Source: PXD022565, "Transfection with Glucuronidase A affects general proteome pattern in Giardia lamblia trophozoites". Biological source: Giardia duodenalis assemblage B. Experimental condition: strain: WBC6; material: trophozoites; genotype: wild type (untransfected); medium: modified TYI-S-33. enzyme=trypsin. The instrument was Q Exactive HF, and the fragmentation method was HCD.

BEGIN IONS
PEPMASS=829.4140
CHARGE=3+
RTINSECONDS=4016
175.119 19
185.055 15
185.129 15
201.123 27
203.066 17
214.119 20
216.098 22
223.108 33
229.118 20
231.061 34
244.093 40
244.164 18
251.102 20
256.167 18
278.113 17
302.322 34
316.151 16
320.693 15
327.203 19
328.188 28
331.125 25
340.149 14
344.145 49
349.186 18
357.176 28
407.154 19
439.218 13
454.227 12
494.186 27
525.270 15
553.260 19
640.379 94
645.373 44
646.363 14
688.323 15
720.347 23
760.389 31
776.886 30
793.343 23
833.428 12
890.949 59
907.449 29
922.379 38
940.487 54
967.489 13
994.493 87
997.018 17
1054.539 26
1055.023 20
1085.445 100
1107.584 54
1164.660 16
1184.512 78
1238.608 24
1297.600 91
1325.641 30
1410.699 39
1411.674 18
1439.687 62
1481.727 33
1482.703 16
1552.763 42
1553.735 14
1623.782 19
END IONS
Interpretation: YSQDLVDLINSMLSFDSSARPK
Confidence: 99%
Other candidates: none close
PTMs: none
Theoretical neutral mass: 2485.2159 Da
Precursor mass error: +1.7 ppm
Share of listed intensity explained: 43%
Bond coverage: 16 of 21
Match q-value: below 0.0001
Observed mass: 2485.220 Da
Ion assignments:
| m/z | ion |
|---|---|
| 994.493 | y9 |
| 1439.687 | y13 |
| 890.949 | y16++ |
| 1107.584 | y10 |
| 940.487 | y17++ |
| 645.373 | y6 |
| 1552.763 | y14 |
| 223.108 | a2 |
| 760.389 | y7 |
| 1325.641 | y12 |
| 776.886 | y14++ |
| 907.449 | y8 |
| 357.176 | int QDL |
| 328.188 | int DLV |
| 494.186 | b4 |
| 1054.539 | y19++ |
| 331.125 | int SQD |
| 1238.608 | y11 |
| 720.347 | y13++ |
| 251.102 | b2 |
| 244.164 | y2 |
| 997.018 | y18++ |
| 688.323 | b6-H2O |
| 454.227 | y8++ |
| 833.428 | y15++ |